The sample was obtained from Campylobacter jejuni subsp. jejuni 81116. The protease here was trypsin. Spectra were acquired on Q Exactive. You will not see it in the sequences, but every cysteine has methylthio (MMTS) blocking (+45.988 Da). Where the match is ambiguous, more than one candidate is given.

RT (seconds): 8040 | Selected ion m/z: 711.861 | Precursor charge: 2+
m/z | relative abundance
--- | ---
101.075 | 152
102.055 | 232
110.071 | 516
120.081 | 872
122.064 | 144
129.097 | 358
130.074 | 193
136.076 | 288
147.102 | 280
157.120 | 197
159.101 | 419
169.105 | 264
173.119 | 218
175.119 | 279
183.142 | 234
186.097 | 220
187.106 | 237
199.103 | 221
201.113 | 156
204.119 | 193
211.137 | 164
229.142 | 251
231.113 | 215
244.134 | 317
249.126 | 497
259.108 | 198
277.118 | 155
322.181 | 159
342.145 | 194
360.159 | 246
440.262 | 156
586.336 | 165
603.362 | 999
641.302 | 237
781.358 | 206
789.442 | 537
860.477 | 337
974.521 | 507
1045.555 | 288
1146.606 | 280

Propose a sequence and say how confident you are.
EFTANAWPAIFR
Assignment confidence: high

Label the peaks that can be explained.
ion	m/z
y_5	603.362
F immonium	120.081
y_6	789.442
y_8	974.521
a_2	249.126
y_7	860.477
y_9	1045.555
y_10	1146.606
y_1	175.119
b_3-18	360.159
a_1	102.055
b_2-18	259.108
y_5-17	586.336
b_2	277.118

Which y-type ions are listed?
y1, y5, y6, y7, y8, y9 and y10.

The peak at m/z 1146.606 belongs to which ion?
The ion y_10 gives the peak at m/z 1146.606; it corresponds to the last 10 residues (TANAWPAIFR), charge 1+.

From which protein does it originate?
Cytochrome C (DVQ68_04325, A0A5Y7JJ20), residues 150 to 161; the same sequence is also encoded elsewhere (other genes: 10).